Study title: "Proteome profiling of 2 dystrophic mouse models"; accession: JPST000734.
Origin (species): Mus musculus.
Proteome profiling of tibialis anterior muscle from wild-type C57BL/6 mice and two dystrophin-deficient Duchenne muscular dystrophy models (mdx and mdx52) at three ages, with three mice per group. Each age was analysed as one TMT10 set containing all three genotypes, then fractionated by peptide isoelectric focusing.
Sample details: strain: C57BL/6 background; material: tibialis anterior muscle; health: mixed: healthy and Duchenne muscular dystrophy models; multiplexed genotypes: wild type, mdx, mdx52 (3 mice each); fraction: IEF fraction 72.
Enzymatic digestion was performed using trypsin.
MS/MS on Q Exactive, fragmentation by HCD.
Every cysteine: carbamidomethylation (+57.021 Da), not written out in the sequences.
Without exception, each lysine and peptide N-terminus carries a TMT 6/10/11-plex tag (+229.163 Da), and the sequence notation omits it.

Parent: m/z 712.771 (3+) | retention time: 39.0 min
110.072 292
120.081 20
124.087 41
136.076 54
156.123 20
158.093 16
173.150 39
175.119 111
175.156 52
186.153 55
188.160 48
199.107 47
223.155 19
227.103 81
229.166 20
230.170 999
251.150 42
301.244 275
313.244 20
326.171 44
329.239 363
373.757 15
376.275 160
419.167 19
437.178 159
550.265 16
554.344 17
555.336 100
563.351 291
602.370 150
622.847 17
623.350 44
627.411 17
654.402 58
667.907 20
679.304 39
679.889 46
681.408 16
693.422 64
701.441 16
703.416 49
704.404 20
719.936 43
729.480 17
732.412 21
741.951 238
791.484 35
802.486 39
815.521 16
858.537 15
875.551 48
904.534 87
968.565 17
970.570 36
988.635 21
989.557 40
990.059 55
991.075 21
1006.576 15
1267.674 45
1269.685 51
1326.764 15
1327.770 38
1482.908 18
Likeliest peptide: VPEVPPKEVTPEK (0.99)
PTMs: only the fixed ones
Chemical formula: C90[13C]12H169N18[15N]3O27
Monoisotopic mass: 2135.2810 Da
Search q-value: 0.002
Protein: Titin (Ttn, A2ASS6)
Position in protein: 11871-11883
Precursor neutral mass: 2135.291 Da
Order not shown by the fragments: P2-E3, P6-E8, P11-E12
Peak annotations: 230.17 (intact tag), 329.24 (b1), 301.24 (a1), 741.95 (y9++), 376.28 (y1), 602.37 (y3), 555.34 (b3), 904.53 (y12++), 693.42 (y8++), 654.40 (b4), 703.42 (y4), 326.17 (int(PEV)), 802.49 (y5), 791.48 (y10++), 667.91 (b8++), 681.41 (int(PPKE))